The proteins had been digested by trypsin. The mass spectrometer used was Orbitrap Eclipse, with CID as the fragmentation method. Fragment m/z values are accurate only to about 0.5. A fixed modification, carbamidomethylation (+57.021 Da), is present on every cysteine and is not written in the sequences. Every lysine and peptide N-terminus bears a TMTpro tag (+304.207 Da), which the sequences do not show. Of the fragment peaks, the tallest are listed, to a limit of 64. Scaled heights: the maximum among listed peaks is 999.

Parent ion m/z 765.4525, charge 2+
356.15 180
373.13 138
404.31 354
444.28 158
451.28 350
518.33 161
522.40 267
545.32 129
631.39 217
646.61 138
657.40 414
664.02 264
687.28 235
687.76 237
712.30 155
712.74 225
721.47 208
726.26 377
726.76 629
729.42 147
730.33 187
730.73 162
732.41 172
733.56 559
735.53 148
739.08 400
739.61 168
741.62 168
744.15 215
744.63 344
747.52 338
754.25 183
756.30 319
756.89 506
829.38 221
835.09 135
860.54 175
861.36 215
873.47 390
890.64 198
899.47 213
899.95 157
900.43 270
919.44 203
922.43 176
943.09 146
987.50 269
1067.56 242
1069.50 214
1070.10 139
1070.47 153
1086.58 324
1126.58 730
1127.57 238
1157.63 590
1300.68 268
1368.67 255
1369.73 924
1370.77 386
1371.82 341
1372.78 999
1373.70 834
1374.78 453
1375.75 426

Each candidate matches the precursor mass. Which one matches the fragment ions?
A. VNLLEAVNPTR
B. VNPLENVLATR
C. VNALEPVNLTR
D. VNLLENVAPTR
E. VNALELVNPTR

Option D: VNLLENVAPTR. Looking at matched b and y ions, we get 10 for A, 4 for B, 3 for C, 13 for D and 5 for E.

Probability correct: 99%
Interpreted peaks: y3-NH3 356.15, y3 373.13, b1 404.31, y4 444.28, b2 518.33, b3 631.39, y6 657.40, b4 744.63, parent-H2O++ 756.89, b5 873.47, y8 899.47, b6 987.50, b7-NH3 1069.50, b7 1086.58, y10 1126.58, y10 M+1 1127.57, b8 1157.63